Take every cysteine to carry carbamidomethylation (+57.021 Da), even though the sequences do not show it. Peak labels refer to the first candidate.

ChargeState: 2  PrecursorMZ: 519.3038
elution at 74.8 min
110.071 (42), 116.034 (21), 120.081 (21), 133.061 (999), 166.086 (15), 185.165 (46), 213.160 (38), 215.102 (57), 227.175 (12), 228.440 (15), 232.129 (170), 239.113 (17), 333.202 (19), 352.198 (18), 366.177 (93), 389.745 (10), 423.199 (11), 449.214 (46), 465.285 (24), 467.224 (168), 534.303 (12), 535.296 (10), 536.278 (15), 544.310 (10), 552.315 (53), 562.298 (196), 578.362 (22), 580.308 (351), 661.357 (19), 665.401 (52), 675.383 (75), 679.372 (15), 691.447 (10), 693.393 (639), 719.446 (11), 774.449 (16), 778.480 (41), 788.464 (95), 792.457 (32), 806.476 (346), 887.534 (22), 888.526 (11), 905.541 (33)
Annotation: [(110.071, "imm(H)"), (116.034, "y(1)-NH3"), (133.061, "y(1)"), (185.165, "internal-LV-CO"), (213.160, "internal-LV"), (215.102, "y(2)-NH3"), (227.175, "internal-LI"), (232.129, "y(2)"), (239.113, "internal-HT"), (352.198, "internal-LHT"), (366.177, "b(3)"), (449.214, "b(4)-H2O"), (467.224, "b(4)"), (552.315, "a(5)"), (562.298, "b(5)-H2O"), (580.308, "b(5)"), (665.401, "a(6)"), (675.383, "b(6)-H2O"), (693.393, "b(6)"), (778.480, "a(7)"), (788.464, "b(7)-H2O"), (792.457, "y(7)-NH3"), (806.476, "b(7)"), (887.534, "b(8)-H2O"), (905.541, "b(8)")]
Sequence: DLHTLILVN
Assignment confidence: 99%
Calculated monoisotopic mass: 1036.5917 Da; Precursor mass error: +1.3 ppm; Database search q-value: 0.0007; Species: Rattus norvegicus; Measured neutral mass: 1036.593 Da

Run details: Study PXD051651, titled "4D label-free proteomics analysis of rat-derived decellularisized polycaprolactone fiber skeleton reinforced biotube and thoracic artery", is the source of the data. Sample species: Rattus norvegicus. Proteins were proteolysed with trypsin. Which instrument and fragmentation? Orbitrap Fusion and HCD.